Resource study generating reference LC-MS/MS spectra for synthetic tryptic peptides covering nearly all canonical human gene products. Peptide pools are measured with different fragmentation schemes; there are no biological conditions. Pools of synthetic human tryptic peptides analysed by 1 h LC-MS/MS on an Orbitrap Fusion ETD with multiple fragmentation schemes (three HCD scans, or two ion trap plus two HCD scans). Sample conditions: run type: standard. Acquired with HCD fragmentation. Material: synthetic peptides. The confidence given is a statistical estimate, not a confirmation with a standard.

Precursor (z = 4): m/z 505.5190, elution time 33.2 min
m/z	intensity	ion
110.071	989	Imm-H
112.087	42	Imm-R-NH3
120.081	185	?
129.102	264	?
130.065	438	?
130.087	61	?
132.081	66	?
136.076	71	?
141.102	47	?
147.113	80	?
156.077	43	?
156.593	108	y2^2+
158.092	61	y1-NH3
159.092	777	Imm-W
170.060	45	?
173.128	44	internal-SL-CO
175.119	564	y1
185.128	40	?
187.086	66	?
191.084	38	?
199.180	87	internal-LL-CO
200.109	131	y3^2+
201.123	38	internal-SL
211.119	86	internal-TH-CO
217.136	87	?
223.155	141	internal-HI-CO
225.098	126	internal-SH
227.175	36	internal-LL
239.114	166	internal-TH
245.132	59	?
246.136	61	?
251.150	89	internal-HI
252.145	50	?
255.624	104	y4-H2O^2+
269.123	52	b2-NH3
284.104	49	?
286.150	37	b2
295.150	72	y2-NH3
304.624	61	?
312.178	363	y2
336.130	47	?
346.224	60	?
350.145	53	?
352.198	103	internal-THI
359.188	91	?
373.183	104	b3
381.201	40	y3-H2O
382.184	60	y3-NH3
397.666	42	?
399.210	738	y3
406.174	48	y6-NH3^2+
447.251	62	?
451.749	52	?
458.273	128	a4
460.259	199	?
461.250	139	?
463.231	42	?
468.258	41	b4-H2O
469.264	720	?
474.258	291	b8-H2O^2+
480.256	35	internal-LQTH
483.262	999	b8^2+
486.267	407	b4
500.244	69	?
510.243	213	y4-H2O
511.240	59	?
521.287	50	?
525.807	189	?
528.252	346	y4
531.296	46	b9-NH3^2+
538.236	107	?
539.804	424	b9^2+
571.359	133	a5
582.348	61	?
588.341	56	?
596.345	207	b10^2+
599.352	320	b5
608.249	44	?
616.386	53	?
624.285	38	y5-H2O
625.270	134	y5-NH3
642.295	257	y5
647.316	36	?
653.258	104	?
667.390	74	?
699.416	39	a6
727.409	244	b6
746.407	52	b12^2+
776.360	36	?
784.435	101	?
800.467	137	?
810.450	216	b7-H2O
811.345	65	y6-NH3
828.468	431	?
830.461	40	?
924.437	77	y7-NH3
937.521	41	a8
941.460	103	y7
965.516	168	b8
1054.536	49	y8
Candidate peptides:
  ERSLLQTHILWNESHR, probability 0.99
Mods: none | Molecular formula: C88H139N29O26 | Calculated mass: 2018.0446 Da | Explained intensity: 67% | Cleavages seen: 13 of 15 | Stretches of unproven order: E1-R2, T7-H8